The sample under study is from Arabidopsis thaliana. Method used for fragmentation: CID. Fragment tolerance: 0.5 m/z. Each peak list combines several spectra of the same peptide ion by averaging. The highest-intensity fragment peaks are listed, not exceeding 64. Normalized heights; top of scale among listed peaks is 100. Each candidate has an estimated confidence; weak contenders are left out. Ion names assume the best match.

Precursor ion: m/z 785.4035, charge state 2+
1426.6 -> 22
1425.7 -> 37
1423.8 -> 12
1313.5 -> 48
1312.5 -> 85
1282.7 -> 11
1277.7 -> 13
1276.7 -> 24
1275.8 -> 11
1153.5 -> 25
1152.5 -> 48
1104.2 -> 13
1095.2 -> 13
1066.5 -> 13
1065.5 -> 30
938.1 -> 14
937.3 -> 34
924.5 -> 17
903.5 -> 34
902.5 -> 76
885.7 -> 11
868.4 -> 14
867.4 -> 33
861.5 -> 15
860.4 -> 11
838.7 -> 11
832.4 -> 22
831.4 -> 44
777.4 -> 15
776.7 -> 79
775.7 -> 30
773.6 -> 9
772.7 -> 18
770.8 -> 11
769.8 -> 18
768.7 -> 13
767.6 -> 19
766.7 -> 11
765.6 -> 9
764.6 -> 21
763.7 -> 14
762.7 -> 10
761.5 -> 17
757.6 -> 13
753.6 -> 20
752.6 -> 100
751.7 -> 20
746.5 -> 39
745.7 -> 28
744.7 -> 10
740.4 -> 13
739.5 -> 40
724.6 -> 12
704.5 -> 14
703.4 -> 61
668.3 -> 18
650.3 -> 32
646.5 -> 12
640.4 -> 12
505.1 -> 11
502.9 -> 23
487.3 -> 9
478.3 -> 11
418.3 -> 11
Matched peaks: 418.3 b2, 487.3 b3-H2O, 505.1 b3, 646.5 y5, 650.3 b4-H2O, 668.3 b4, 703.4 y6, 704.5 y6+i, 739.5 b5, 740.4 b5+i, 776.7 prec-H2O(2+), 831.4 y7, 832.4 y7+i, 867.4 b6, 868.4 b6+i, 902.5 y8, 903.5 y8+i, 924.5 b7, 1065.5 y9, 1066.5 y9+i, 1152.5 y10, 1153.5 y10+i, 1282.7 b10, 1312.5 y11, 1313.5 y11+i
Rank 1: (itraq4)-IC(cam)SYAQGMNLIR
Assignment confidence: 65%
Runners-up: (itraq4)-IC(cam)SYAQGMNLLR [30%]